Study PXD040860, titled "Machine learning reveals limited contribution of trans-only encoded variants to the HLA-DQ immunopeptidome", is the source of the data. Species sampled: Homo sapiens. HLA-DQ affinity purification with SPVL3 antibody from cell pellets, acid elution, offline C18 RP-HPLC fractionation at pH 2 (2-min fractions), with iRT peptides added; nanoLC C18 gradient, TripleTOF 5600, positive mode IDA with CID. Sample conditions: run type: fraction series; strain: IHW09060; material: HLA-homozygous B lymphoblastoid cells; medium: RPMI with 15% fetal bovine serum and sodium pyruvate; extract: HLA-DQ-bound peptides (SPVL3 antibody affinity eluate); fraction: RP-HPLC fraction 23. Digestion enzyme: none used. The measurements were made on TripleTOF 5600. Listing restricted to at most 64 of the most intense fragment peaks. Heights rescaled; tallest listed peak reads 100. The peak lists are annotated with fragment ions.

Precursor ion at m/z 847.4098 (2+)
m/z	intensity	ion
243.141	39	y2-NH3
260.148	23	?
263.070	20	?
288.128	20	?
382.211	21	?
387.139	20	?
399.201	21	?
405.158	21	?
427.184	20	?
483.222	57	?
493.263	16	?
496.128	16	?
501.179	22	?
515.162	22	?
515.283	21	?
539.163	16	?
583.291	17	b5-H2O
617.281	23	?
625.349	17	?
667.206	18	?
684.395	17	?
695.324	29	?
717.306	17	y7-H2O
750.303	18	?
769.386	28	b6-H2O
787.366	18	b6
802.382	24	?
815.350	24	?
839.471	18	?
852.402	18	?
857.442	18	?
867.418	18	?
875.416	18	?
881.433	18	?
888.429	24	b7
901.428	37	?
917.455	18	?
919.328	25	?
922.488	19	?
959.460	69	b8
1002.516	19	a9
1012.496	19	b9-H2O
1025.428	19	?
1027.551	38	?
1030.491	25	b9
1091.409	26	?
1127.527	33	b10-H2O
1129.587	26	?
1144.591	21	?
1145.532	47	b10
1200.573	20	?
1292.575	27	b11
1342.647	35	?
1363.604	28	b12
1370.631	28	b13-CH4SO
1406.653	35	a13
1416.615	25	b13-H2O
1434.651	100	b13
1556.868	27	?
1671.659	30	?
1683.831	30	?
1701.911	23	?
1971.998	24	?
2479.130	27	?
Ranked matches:
- EDLRSWTAADM(ox)AAQI 99%
Calculated monoisotopic mass: 1692.7777 Da
Explained intensity: 36%
Bonds covered: 8 of 14
Neutral mass: 1692.805 Da